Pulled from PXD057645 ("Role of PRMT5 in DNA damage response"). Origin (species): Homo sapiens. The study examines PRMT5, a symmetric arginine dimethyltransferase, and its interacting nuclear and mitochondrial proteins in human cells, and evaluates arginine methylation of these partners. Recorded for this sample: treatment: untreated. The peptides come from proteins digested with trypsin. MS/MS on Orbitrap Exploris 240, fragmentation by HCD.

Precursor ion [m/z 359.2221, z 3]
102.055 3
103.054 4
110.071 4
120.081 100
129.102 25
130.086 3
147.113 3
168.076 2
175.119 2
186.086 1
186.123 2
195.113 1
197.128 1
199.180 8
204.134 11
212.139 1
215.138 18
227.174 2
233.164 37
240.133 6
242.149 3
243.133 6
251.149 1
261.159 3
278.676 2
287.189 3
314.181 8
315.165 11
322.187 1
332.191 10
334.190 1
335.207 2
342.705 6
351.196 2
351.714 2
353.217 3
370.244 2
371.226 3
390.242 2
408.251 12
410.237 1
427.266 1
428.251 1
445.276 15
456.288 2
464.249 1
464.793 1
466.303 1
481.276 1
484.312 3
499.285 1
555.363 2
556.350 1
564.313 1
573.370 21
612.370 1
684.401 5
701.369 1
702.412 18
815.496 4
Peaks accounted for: 147.113 y1 +K; 204.134 y2 +G; 332.191 y3 +Q; 445.276 y4 +I; 573.370 y5 +K; 287.189 y5^2+; 702.412 y6 +E; 815.496 y7 +L; 408.251 y7^2+; 464.793 y8^2+ +I; 261.159 b2 +FI; 129.102 y1-18; 130.086 y1-17; 186.123 y2-18; 314.181 y3-18; 315.165 y3-17; 427.266 y4-18; 428.251 y4-17; 278.676 y5-17^2+; 684.401 y6-18; 342.705 y6-18^2+; 233.164 a2; 353.217 p-18^3+; 186.086 QG internal; 199.180 IL-28 internal; 215.138 LE-28 internal; 227.174 IL internal; 242.149 IQ internal; 243.133 LE internal; 370.244 KIQ internal; 371.226 LEK internal; 484.312 ILEK internal; 499.285 EKIQ internal; 102.055 imm(E); 120.081 imm(F)
Peptide call: FILEKIQGK
Posterior probability: 0.99
Monoisotopic mass: 1074.6437 Da | Backbone bonds with an ion: 8 of 8 | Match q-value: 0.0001 | From protein: DNA topoisomerase 2-beta (TOP2B, Q02880) | Precursor neutral mass: 1074.644 Da | Residues whose order the peaks leave open: none